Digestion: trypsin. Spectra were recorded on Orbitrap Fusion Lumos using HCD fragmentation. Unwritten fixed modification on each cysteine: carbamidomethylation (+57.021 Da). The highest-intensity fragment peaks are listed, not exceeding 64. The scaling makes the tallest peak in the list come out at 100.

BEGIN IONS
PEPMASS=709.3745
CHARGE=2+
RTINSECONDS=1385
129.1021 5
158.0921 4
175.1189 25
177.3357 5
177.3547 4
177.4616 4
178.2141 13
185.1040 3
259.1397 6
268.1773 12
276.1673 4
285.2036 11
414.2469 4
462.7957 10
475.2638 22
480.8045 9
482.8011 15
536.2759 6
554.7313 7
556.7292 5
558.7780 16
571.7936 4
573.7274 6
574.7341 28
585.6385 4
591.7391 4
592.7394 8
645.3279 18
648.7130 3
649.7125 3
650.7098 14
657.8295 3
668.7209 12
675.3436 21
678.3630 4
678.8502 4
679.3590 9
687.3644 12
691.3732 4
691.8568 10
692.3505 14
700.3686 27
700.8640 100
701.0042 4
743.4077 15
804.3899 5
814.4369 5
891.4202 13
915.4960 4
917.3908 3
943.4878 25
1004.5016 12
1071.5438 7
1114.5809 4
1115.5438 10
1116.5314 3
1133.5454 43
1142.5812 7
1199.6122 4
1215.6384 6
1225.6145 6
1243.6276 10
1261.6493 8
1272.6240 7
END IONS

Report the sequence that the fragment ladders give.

The precursor has m/z 709.3745 and charge 2+, which gives a neutral mass of 1416.734 Da.

y series | from C-terminus | start H2O + H+ (19.018):
y1 175.1189: +156.1011 = R
y2 276.1673: +101.0484 = T
y4 475.2638: +199.0965 = a gap that could be A + Q
y6 675.3436: +200.0798 = a gap that could be A + E
y7 804.3899: +129.0463 = E
y8 891.4202: +87.0303 = S
y9 1004.5016: +113.0814 = L/I
y10 1133.5454: +129.0438 = E
From the last y ion to the intact peptide (MH+): 284.20 = a gap that could be K + R

From the N-terminus, the b series, with one proton (1.007) as its origin:
b2 285.2036: +284.1963 = a gap that could be K + R
b3 414.2469: +129.0433 = E
b 743.4077: +329.1608 = a gap, not read here
b 814.4369: +71.0292 = A
b 943.4878: +129.0509 = E
b 1071.5438: +128.0560 = Q
b 1142.5812: +71.0374 = A
b 1243.6276: +101.0464 = T
From the end of the b ladder to the whole peptide (MH+, less water): 156.10 = R

Sequence with mass gaps: (284.1963 Da)ELSEAEQATR. Mass does not tell L from I, so L stands for either.

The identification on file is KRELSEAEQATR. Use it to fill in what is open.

Gap 284.1963 -> KR (284.196)
Whole peptide: calculated 1416.732 Da, measured 1416.734.

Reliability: 99%
Ions assigned: y1-17 at 158.0921 | y1 at 175.1189 | y2-17 at 259.1397 | b2-17 at 268.1773 | y2 at 276.1673 | b2 at 285.2036 | b3 at 414.2469 | y4 at 475.2638 | b9^2+ at 536.2759 | b10^2+ at 571.7936 | y11^2+ at 645.3279 | y6 at 675.3436 | parent-18^2+ at 700.3686 | parent-17^2+ at 700.8640 | b6 at 743.4077 | y7 at 804.3899 | b7 at 814.4369 | y8 at 891.4202 | a8 at 915.4960 | b8 at 943.4878 | y9 at 1004.5016 | b9 at 1071.5438 | a10 at 1114.5809 | y10-18 at 1115.5438 | y10 at 1133.5454 | b10 at 1142.5812 | a11 at 1215.6384 | b11-18 at 1225.6145 | b11 at 1243.6276 | y11-17 at 1272.6240